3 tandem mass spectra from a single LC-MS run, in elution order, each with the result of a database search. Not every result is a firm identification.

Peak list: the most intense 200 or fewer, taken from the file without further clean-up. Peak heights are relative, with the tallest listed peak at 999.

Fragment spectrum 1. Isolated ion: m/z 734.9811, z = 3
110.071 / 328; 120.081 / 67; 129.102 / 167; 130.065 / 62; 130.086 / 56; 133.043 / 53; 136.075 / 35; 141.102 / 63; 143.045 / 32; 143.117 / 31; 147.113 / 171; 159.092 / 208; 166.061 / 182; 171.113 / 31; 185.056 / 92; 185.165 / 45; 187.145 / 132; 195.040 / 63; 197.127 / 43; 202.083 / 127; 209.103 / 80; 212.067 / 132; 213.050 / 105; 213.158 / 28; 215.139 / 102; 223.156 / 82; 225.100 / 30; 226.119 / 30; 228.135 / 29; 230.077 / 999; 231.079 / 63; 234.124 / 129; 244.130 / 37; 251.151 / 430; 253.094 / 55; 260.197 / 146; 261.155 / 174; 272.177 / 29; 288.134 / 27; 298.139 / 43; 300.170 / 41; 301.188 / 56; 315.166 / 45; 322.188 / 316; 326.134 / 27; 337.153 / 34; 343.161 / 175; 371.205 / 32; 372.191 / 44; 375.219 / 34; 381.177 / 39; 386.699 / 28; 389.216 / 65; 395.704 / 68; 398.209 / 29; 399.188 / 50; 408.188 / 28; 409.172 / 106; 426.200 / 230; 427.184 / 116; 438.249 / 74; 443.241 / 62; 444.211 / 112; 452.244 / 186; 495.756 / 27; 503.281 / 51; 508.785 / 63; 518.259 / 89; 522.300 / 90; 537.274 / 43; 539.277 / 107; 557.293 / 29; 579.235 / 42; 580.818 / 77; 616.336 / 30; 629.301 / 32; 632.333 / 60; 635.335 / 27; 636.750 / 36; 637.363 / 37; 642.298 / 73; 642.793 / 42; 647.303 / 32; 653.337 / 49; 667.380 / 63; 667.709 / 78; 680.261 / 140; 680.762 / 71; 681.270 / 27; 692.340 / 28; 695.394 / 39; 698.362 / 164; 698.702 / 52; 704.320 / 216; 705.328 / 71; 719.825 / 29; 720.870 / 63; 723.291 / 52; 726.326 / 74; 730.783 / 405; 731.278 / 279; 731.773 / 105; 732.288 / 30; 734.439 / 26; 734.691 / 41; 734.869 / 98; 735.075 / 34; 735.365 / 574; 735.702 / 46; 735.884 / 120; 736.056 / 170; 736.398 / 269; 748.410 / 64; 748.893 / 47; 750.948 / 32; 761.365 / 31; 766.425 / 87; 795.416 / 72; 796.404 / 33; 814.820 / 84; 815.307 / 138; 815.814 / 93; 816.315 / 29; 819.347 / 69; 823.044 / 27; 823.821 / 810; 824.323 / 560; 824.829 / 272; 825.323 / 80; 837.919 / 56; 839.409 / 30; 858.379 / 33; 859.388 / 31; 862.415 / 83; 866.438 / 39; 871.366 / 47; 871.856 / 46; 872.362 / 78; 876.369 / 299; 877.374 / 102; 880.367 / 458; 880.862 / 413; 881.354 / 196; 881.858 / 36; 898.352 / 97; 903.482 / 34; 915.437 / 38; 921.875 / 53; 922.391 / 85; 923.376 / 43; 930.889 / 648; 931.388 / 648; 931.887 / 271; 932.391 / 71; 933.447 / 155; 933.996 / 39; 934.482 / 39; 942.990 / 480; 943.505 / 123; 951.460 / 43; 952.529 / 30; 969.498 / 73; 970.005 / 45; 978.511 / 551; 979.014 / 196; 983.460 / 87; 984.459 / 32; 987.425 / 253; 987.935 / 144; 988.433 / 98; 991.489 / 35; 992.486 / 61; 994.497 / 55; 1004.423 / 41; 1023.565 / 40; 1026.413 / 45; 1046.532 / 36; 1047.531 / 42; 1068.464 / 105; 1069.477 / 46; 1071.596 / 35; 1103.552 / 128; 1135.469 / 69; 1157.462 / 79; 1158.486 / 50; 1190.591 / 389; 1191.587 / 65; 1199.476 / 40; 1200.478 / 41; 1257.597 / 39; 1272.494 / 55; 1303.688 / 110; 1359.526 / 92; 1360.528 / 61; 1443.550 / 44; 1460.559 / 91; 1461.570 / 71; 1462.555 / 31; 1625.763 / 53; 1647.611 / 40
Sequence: DNLTLWTSDMQGDGEEQNK with a sodium ion in place of a proton (+21.982 Da) (unlocalised) (prob. 90%)
Precursor neutral mass: 2201.921 Da
Ion assignments: 129.102 -> y1-H2O; 130.086 -> y1-NH3; 147.113 -> y1; 159.092 -> W immonium; 187.145 -> LT-CO internal; 197.127 -> LT-H2O internal; 202.083 -> a2; 212.067 -> b2-H2O; 213.050 -> b2-NH3; 215.139 -> LT internal; 228.135 -> NL internal; 230.077 -> b2; 231.079 -> b2 M+1; 244.130 -> y2-NH3; 261.155 -> y2; 272.177 -> LW-CO internal; 288.134 -> WT internal; 300.170 -> LW internal; 315.166 -> a3; 326.134 -> b3-NH3; 343.161 -> b3; 371.205 -> y3-H2O; 372.191 -> y3-NH3; 389.216 -> y3; 426.200 -> b4-H2O; 427.184 -> b4-NH3; 444.211 -> b4; 518.259 -> y4; 539.277 -> b5-H2O; 557.293 -> b5; 636.750 -> y11 2+; 647.303 -> y5; 680.261 -> y12 2+; 680.762 -> y12 2+ M+1; 681.270 -> y12 2+ M+2; 704.320 -> y6; 705.328 -> y6 M+1; 730.783 -> y13 2+; 731.278 -> y13 2+ M+1; 814.820 -> y14-H2O 2+; 815.307 -> y14-NH3 2+; 815.814 -> y14-NH3 2+ M+1; 816.315 -> y14-NH3 2+ M+2; 819.347 -> y7; 823.821 -> y14 2+; 824.323 -> y14 2+ M+1; 824.829 -> y14 2+ M+2; 825.323 -> y14 2+ M+3; 871.366 -> y15-H2O 2+; 871.856 -> y15-NH3 2+; 872.362 -> y15-NH3 2+ M+1; 876.369 -> y8; 877.374 -> y8 M+1; 880.367 -> y15 2+; 880.862 -> y15 2+ M+1; 921.875 -> y16-H2O 2+; 930.889 -> y16 2+; 931.388 -> y16 2+ M+1; 931.887 -> y16 2+ M+2; 932.391 -> y16 2+ M+3; 987.425 -> y17 2+; 987.935 -> y17 2+ M+1; 988.433 -> y17 2+ M+2; 1004.423 -> y9; 1068.464 -> b9; 1069.477 -> b9 M+1; 1135.469 -> y10; 1272.494 -> y11; 1359.526 -> y12; 1360.528 -> y12 M+1; 1443.550 -> y13-NH3; 1460.559 -> y13; 1461.570 -> y13 M+1

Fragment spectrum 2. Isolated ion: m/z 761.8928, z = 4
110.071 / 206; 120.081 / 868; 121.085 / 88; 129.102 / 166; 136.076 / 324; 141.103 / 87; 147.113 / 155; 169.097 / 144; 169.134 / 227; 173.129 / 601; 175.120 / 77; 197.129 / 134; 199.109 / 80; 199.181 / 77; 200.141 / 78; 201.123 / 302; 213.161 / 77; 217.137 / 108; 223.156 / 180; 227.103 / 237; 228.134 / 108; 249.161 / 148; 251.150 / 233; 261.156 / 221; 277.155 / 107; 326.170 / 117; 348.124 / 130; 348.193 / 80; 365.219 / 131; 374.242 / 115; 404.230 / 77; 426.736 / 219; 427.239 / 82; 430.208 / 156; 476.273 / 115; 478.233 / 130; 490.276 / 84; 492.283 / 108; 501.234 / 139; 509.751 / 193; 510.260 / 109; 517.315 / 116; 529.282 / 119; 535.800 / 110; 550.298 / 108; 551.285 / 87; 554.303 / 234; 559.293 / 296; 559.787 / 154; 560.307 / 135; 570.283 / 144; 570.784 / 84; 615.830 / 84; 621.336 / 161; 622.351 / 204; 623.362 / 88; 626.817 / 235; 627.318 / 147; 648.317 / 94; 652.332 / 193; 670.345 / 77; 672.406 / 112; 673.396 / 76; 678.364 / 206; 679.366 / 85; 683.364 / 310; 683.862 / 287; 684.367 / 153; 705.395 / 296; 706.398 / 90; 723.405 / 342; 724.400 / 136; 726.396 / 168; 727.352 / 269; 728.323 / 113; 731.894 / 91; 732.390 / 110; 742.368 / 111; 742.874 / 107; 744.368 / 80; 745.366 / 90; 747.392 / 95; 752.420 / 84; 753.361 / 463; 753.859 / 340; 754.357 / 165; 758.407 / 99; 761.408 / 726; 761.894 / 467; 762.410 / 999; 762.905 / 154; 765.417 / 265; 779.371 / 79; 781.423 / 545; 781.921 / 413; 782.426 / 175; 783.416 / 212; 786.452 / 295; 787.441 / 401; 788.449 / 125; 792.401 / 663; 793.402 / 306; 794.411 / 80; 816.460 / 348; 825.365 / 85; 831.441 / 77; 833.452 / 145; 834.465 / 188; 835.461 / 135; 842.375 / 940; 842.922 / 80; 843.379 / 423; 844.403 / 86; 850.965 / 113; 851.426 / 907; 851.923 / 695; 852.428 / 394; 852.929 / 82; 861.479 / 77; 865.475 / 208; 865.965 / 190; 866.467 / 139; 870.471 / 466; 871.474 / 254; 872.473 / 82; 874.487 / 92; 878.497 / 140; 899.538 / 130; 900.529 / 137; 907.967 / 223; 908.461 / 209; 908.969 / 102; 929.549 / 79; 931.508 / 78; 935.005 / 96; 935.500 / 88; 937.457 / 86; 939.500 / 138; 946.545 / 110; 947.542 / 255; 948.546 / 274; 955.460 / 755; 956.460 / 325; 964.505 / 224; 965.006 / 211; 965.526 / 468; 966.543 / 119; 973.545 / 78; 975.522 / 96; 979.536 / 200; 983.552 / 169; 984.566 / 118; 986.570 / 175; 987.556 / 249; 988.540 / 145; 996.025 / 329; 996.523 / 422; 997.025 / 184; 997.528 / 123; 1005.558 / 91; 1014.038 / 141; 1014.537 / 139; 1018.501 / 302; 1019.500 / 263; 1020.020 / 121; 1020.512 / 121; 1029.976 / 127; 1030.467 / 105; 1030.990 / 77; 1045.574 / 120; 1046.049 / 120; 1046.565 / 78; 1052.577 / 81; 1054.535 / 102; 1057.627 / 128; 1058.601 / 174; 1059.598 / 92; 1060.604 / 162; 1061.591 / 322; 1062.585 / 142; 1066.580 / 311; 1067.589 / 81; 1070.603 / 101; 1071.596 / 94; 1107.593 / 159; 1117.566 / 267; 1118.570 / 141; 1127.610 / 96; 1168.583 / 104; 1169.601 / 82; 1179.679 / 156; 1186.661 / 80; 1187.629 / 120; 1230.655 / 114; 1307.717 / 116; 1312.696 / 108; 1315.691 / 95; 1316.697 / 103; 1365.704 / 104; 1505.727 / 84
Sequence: TVPPAVTGVTFLSGGQSEEEASIN(+0.98)LNAINK (prob. 60%) / TVPPAVTGVTFLSGGQSEEEASINLN(+0.98)AINK (prob. 25%) / none of these (prob. 15%)
The peaks do not settle the modification site.
Precursor neutral mass: 3043.542 Da
Ion assignments, taking the likeliest candidate: 120.081 -> F immonium; 121.085 -> F immonium M+1; 129.102 -> y1-H2O; 147.113 -> y1; 173.129 -> a2; 201.123 -> b2; 261.156 -> y2; 374.242 -> y3; 672.406 -> y6; 705.395 -> b8-H2O; 706.398 -> b8-H2O M+1; 723.405 -> b8; 761.894 -> prec 4+; 787.441 -> y7; 788.449 -> y7 M+1; 900.529 -> y8; 987.556 -> y9; 1052.577 -> b11-H2O; 1058.601 -> y10; 1059.598 -> y10 M+1; 1070.603 -> b11; 1187.629 -> y11

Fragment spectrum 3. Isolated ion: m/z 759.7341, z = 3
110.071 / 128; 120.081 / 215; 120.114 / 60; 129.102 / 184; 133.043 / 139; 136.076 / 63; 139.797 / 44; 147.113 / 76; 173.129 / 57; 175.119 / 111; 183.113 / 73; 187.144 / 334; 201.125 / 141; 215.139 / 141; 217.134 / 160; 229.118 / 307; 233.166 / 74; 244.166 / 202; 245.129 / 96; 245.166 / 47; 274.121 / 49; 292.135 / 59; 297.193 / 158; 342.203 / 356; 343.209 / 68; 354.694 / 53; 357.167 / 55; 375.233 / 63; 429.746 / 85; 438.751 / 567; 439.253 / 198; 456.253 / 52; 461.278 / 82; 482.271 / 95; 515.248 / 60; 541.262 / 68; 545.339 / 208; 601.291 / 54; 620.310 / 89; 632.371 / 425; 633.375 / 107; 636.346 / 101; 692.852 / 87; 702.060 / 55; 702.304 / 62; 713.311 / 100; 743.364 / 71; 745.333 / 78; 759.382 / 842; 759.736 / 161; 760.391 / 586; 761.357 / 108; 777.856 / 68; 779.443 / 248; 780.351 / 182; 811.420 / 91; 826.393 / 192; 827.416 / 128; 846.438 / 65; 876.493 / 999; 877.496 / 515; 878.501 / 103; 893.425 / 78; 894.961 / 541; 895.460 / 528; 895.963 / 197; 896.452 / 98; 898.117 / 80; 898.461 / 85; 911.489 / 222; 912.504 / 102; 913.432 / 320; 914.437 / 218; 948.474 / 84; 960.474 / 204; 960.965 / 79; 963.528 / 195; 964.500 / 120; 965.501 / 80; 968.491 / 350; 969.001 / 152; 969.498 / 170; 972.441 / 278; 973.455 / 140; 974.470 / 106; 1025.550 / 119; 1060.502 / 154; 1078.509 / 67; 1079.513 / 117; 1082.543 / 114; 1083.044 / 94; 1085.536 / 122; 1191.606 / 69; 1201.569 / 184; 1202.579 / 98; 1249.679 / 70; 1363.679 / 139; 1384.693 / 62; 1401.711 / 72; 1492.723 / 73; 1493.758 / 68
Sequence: IDIFPAKEN(+0.98)GDLSPFSGISLR (prob. 95%)
Precursor error: +5.1 ppm
Precursor neutral mass: 2276.180 Da
Ion assignments: 120.081 -> F immonium; 175.119 -> y1; 201.125 -> a2; 217.134 -> FP-CO internal; 229.118 -> b2; 245.129 -> FP internal; 297.193 -> PAK internal; 342.203 -> b3; 343.209 -> b3 M+1; 375.233 -> y3; 429.746 -> y8-H2O 2+; 438.751 -> y8 2+; 439.253 -> y8 2+ M+1; 482.271 -> y9 2+; 541.262 -> PAKEN(+0.98) internal; 545.339 -> y5; 601.291 -> b11 2+; 632.371 -> y6; 633.375 -> y6 M+1; 779.443 -> y7; 846.438 -> y16 2+; 876.493 -> y8; 877.496 -> y8 M+1; 878.501 -> y8 M+2; 894.961 -> y17 2+; 895.460 -> y17 2+ M+1; 895.963 -> y17 2+ M+2; 963.528 -> y9; 968.491 -> y18 2+; 969.001 -> y18 2+ M+1; 969.498 -> y18 2+ M+2; 1082.543 -> y20 2+; 1083.044 -> y20 2+ M+1; 1201.569 -> b11; 1202.579 -> b11 M+1; 1363.679 -> y13; 1401.711 -> b13; 1492.723 -> y14

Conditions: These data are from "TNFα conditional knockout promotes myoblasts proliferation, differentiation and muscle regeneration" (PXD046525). The material is from Mus musculus. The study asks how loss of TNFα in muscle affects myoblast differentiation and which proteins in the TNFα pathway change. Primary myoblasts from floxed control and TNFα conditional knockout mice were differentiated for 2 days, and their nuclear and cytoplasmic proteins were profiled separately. The proteins underwent trypsin digestion. Recorded with HCD fragmentation (instrument: Orbitrap Exploris 480).